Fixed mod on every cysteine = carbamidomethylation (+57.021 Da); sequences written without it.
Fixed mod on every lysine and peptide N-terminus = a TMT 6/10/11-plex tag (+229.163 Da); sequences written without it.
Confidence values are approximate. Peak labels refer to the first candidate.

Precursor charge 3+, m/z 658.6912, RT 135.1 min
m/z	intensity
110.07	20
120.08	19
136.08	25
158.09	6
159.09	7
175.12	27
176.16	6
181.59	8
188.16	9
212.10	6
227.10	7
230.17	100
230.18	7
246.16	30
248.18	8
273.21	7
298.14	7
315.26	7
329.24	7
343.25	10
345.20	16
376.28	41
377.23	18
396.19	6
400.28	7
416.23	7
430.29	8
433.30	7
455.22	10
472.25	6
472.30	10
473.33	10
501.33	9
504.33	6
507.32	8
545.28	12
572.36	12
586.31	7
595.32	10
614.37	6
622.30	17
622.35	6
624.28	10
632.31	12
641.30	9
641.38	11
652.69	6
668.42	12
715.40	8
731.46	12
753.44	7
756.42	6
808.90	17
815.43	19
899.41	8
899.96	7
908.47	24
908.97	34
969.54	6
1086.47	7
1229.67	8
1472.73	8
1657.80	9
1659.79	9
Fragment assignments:
mz,ion
376.28,y(1) +K
504.33,y(2) +Q
731.46,y(4) +VQ
1229.67,y(8)
715.40,y(10)^2+ +SI
815.43,y(12)^2+ +AE
345.20,b(1) +D
416.23,b(2) +A
545.28,b(3) +E
632.31,b(4) +S
652.69,p-18^3+
120.08,immonium F
230.17,tag ion
Rank 1: DAESITLFDVQQK + a sodium ion in place of a proton (+21.982 Da) (site open)
How sure: 0.90
Alternatives: n/a
Precursor neutral mass: 1973.052 Da

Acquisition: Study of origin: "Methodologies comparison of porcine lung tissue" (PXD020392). Organism: Sus scrofa domesticus. Sample conditions: material: lung tissue; tmt mix: control and hydrogen sulfide inhalation lung samples; fraction: fraction 4. Enzymatic digestion was performed using trypsin. Spectra were acquired by HCD fragmentation; the instrument was Orbitrap Fusion Lumos.